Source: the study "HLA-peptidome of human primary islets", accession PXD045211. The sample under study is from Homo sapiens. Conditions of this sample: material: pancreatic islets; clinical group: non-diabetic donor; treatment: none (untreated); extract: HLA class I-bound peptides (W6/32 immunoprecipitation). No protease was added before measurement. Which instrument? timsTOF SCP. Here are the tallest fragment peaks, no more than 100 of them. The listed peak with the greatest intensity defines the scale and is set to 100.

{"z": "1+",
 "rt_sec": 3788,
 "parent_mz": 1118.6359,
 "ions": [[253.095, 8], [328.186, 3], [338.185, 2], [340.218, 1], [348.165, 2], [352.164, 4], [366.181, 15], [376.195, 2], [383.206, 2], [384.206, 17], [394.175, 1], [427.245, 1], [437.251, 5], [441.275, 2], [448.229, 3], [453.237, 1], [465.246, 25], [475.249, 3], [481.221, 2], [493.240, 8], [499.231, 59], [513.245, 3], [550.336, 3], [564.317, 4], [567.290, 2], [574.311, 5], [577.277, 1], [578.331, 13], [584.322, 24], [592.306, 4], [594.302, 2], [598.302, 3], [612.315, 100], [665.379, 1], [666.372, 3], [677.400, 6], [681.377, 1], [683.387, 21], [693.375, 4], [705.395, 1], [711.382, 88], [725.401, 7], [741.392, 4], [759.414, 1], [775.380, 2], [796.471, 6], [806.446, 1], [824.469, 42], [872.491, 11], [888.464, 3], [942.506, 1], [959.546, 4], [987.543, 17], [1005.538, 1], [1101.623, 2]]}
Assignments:
253.095 internal-HD
328.186 internal-DLV
352.164 internal-VHD
366.181 internal-HDL
384.206 b3
441.275 internal-DLVL
465.246 internal-VHDL
481.221 b4-H2O
499.231 b4
584.322 a5
594.302 b5-H2O
612.315 b5
683.387 a6
693.375 b6-H2O
711.382 b6
796.471 a7
824.469 b7
872.491 y7
Best candidate: FVHDLVLYL
Match confidence: 99%
Precursor error: +10.2 ppm
Intensity explained: 77%
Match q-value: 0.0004
Residues the ladder does not order: F1-V2, Y8-L9